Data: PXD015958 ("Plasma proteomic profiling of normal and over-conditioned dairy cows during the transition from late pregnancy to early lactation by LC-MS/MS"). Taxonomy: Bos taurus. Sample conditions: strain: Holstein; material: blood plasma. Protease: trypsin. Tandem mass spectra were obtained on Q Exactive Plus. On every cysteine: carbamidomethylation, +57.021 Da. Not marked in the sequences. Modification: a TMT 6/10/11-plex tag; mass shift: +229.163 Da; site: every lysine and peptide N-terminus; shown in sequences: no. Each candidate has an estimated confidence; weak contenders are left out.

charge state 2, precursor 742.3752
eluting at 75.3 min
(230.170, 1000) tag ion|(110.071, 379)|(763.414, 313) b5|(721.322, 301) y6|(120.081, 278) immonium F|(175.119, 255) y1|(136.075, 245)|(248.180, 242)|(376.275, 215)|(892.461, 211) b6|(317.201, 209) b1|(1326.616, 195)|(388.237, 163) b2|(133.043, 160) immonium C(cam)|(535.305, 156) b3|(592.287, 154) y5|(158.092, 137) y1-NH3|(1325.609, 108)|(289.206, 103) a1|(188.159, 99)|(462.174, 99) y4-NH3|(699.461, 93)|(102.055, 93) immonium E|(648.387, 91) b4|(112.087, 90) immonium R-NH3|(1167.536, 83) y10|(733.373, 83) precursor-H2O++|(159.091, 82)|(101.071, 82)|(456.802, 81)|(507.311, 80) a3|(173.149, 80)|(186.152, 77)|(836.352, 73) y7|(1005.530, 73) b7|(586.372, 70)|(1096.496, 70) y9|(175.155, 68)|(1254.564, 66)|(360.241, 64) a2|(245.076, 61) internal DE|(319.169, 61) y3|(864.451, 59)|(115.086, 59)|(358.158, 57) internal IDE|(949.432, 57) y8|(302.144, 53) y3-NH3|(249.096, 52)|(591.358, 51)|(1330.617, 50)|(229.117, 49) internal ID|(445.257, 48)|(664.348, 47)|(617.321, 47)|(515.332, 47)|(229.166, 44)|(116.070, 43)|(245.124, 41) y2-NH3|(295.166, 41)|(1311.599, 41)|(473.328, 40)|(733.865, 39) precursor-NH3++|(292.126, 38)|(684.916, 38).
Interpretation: SAFIDELCGSR (near certain)
Elemental formula: C60[13C]4H103N16[15N]O21S
Theoretical neutral mass: 1482.7340 Da
Precursor mass error: +1.3 ppm
Backbone bonds with an ion: 9 of 10
Protein match: Extracellular matrix protein 1 (ECM1, A0ABI0P3X9)
Protein positions: 500-510